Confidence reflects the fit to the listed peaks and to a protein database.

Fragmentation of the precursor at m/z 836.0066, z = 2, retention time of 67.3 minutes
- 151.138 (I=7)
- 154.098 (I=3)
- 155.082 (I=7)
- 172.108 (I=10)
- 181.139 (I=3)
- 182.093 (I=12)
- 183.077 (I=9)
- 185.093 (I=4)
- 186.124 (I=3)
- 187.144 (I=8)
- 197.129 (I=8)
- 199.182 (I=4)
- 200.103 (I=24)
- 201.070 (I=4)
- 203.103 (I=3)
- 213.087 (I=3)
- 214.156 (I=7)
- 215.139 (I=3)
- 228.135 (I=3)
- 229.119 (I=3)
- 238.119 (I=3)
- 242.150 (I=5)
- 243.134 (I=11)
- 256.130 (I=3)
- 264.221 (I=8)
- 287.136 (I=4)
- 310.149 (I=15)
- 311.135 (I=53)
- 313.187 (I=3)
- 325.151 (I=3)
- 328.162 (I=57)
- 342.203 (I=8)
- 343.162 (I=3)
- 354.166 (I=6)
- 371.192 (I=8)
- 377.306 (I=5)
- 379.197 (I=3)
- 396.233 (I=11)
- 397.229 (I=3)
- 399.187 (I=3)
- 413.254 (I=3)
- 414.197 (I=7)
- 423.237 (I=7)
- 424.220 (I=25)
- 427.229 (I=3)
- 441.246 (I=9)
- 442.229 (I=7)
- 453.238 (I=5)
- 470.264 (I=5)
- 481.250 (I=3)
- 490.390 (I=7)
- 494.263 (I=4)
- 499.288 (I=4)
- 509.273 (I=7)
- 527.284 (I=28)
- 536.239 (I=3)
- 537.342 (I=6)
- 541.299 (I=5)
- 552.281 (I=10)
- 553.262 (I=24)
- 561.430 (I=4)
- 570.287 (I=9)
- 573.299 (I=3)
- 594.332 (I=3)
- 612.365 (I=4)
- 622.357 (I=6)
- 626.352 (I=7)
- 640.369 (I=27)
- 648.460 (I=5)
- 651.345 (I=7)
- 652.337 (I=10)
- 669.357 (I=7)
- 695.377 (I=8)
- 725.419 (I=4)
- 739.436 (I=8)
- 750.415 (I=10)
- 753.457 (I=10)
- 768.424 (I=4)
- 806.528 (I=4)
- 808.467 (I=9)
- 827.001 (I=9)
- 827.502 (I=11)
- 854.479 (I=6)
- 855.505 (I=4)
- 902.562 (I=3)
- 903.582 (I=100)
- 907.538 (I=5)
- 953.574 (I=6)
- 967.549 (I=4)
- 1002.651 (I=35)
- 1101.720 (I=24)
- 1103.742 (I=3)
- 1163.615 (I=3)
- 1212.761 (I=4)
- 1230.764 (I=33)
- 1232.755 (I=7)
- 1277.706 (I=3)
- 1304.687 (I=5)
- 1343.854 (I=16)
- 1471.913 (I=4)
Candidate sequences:
1. QAQIEVVPSASALIIK[+4.0251] | very high
Formula: C75H127[2H]4N19O23
Bond coverage: 13 of 15
From protein: Large ribosomal subunit protein uL11 (RPL12, P30050)
Residues: 68-83
Protein's organism: Homo sapiens
Precursor neutral mass: 1669.999 Da
Residues whose order the peaks leave open: Q1-A2, S9-A10
Ions assigned: {"y1": 151.138, "y2": 264.221, "y3": 377.306, "y4": 490.390, "y5": 561.430, "y6": 648.460, "y8": 806.528, "y9": 903.582, "y10": 1002.651, "y11": 1101.720, "y12": 1230.764, "y13": 1343.854, "y14": 1471.913, "b2": 200.103, "b3": 328.162, "b4": 441.246, "b5": 570.287, "b6": 669.357, "b7": 768.424, "y12-H2O": 1212.761, "b2-H2O": 182.093, "b2-NH3": 183.077, "b3-H2O": 310.149, "b3-NH3": 311.135, "b4-H2O": 423.237, "b4-NH3": 424.220, "b5-H2O": 552.281, "b5-NH3": 553.262, "b6-H2O": 651.345, "b6-NH3": 652.337, "b7-H2O": 750.415, "b12-H2O": 1163.615, "a2": 172.108, "a4": 413.254, "prec-H2O(2+)": 827.001, "internal PS": 185.093, "internal VP": 197.129, "internal QI-CO": 214.156, "internal IE-CO": 215.139, "internal EV": 229.119, "internal PSA-H2O": 238.119, "internal QI": 242.150, "internal IE": 243.134, "internal PSA": 256.130, "internal AQI": 313.187, "internal IEV": 342.203, "internal PSAS": 343.162, "internal QIE": 371.192, "internal PSASA": 414.197, "internal AQIE": 442.229, "internal QIEV": 470.264, "internal PSASAL": 527.284, "prec-H2O(2+)+i": 827.502}

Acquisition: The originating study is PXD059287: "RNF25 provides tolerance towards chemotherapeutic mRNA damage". The specimen is from Homo sapiens. Sample conditions: strain: HAP1; material: cells; dose: 5 µM; time: 4 hours; extract: diGly (ubiquitin remnant) peptide enrichment. The digestion used trypsin. Fragmentation was carried out by HCD, with Q Exactive Plus as the instrument.